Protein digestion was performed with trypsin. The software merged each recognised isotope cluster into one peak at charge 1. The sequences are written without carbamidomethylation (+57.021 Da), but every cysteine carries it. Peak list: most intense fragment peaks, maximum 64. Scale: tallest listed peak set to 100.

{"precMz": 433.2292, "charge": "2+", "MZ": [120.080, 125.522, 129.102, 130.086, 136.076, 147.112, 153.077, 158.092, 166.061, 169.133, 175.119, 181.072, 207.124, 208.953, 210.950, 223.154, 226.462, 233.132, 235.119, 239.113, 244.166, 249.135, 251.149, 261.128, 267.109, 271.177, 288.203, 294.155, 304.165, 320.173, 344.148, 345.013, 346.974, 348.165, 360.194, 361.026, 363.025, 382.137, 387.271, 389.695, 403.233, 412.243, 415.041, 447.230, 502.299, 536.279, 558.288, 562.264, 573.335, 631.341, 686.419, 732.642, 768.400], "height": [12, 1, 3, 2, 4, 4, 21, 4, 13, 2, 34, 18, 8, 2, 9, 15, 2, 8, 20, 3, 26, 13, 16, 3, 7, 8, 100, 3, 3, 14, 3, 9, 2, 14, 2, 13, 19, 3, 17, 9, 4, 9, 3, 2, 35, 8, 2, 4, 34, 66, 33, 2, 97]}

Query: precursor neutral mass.
864.444 Da, the result of (m/z minus 1.00728) times 2.

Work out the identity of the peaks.
158.09 y1-17, 175.12 y1, 207.12 a2, 235.12 b2, 239.11 internal HE-28, 267.11 internal HE, 271.18 y2-17, 288.20 y2, 344.15 internal EDV, 382.14 internal HED, 387.27 y3, 502.30 y4, 631.34 y5, 768.40 y6

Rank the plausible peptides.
{"PHEDVIR": "99%"}

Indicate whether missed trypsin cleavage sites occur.
Missed cleavages: none.

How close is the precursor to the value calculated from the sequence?
The deviation from the calculated m/z of 433.2300 is -1.8 ppm.